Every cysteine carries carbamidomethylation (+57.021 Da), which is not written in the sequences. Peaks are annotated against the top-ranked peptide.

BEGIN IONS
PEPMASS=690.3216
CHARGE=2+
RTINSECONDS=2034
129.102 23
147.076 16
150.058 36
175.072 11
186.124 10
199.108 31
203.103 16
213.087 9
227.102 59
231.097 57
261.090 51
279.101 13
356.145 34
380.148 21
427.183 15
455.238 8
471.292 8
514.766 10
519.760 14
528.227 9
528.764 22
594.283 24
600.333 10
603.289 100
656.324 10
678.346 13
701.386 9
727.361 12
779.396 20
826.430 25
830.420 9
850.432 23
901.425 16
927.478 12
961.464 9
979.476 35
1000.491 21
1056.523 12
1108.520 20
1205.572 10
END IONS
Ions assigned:
ion	m/z
a2	147.08
y1	150.06
b2	175.07
int PE-28	199.11
int TE-28	203.10
int TE-18	213.09
int PE	227.10
int TE	231.10
y2-18	261.09
y2	279.10
int PEE	356.15
y3	380.15
int PEEA	427.18
int PEEAT	528.23
y11-18^2+	594.28
y11^2+	603.29
int PEEATK	656.32
y6	678.35
y7	779.40
y8	850.43
b9	901.43
y9-18	961.46
y9	979.48
b10	1000.49
y10	1108.52
y11	1205.57
Possible sequences:
#1 SSPEEATKAVTEM - 99%
Molecular formula: C56H94N14O24S
Share of listed intensity explained: 79%
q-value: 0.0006

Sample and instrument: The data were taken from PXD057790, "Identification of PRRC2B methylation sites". Sample: Homo sapiens. The study asks whether arginines in the RG-rich regions of the human RNA-binding protein PRRC2B are methylated. HA-tagged PRRC2B was immunoprecipitated from transfected HEK 293T cells, digested with chymotrypsin and analysed by LC-MS/MS to map methylated arginines. Experimental condition: strain: HEK 293T; extract: chymotrypsin digest. Enzymatic digestion was performed using chymotrypsin. The instrument was Q Exactive, and the fragmentation method was HCD.